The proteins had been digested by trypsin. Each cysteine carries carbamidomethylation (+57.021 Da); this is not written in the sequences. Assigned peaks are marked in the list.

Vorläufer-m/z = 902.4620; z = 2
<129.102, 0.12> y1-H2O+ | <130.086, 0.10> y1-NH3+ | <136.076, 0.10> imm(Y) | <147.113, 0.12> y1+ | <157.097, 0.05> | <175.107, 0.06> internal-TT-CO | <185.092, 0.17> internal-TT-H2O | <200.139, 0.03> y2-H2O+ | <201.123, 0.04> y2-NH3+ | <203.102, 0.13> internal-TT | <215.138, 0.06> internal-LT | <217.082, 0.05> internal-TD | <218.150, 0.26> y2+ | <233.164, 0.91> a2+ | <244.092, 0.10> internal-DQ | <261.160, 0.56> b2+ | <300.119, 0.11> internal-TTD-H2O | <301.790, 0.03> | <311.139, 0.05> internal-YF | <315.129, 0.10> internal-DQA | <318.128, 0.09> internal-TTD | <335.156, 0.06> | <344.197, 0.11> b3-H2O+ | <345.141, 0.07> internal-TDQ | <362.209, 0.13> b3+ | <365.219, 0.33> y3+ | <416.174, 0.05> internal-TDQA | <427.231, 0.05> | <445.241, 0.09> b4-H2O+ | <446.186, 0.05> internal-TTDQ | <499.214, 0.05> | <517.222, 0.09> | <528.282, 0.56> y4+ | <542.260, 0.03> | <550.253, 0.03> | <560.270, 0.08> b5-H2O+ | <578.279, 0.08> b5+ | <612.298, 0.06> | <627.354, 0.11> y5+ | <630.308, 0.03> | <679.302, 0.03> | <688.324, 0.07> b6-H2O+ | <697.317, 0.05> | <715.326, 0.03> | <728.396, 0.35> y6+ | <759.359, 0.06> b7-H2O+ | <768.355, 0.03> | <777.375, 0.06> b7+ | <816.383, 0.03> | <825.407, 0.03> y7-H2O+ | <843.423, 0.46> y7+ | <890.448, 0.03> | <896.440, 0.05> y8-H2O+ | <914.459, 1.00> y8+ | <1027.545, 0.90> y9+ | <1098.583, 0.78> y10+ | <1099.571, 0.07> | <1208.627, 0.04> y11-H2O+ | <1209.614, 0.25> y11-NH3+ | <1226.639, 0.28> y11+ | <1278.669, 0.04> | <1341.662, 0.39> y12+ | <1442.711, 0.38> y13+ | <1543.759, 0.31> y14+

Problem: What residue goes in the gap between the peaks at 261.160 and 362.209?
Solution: They sit 101.049 apart, and that matches threonine (T) (residue mass 101.048).

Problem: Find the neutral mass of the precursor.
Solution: Using (m/z − 1.00728) × 2, the mass is 1802.909 Da.

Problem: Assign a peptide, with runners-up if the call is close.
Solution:
* FLTTDQALADTVYFAK (very high, 99%)

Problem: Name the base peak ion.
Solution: m/z: 914.459 | Ion: y8+ | Description: the last 8 residues (ADTVYFAK), charge 1+